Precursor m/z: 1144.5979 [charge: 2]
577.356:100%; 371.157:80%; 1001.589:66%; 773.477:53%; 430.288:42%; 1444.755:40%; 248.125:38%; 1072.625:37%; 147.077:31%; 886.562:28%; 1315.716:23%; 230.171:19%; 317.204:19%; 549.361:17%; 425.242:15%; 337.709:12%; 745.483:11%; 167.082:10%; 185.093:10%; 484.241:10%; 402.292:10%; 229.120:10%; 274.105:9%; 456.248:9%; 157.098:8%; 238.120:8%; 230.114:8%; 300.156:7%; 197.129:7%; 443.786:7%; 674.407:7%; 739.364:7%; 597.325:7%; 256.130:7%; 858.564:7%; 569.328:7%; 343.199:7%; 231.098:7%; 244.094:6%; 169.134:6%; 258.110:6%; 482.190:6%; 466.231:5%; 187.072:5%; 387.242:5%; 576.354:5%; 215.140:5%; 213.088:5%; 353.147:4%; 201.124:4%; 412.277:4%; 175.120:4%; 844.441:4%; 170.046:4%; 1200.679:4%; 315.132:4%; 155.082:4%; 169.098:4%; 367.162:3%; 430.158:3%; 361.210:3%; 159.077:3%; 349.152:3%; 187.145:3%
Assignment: [+229.1629]-SLFPVIDAAGDEPSADLLTQ
Probability correct: 0.50
Alternatives: [+229.1629]-SIFPVIDAAGDEPSADLLTQ (confidence 0.50)
These differ only by I and L, which have the same mass.
Peak annotations, assuming the first: 147.077 [y1 +Q], 248.125 [y2 +T], 361.210 [y3 +L], 844.441 [y8], 317.204 [b1 +[+229.1629]-S], 430.288 [b2 +L], 577.356 [b3 +F], 674.407 [b4 +P], 773.477 [b5 +V], 886.562 [b6 +I], 1001.589 [b7 +D], 1072.625 [b8 +A], 1200.679 [b10 +AG], 1315.716 [b11 +D], 1444.755 [b12 +E], 230.114 [y2-H2O], 231.098 [y2-NH3], 343.199 [y3-H2O], 412.277 [b2-H2O], 402.292 [a2], 549.361 [a3], 745.483 [a5], 858.564 [a6], 157.098 [internal PS-CO], 159.077 [internal SA], 167.082 [internal PS-H2O], 169.134 [internal PV-CO], 185.093 [internal PS], 187.072 [internal DA], 187.145 [internal LT-CO], 197.129 [internal PV], 201.124 [internal ID-CO], 215.140 [internal LT], 229.120 [internal ID], 238.120 [internal PSA-H2O], 244.094 [internal AGD], 256.130 [internal PSA], 258.110 [internal DAA], 274.105 [internal SAD], 300.156 [internal IDA], 315.132 [internal DAAG], 371.157 [internal PSAD], 425.242 [internal PVID], 484.241 [internal PSADL], 597.325 [internal PSADLL], 230.171 [tag ion]

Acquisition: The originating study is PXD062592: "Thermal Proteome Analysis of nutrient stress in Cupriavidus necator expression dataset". The sample was sourced from Cupriavidus necator H16. Sample details: strain: H16; material: cells. Proteins were subjected to digestion with trypsin. Mass spectrometer used: Q Exactive. The peak lists were processed by MaxQuant, which moves fragments of known charge to their 1+ m/z.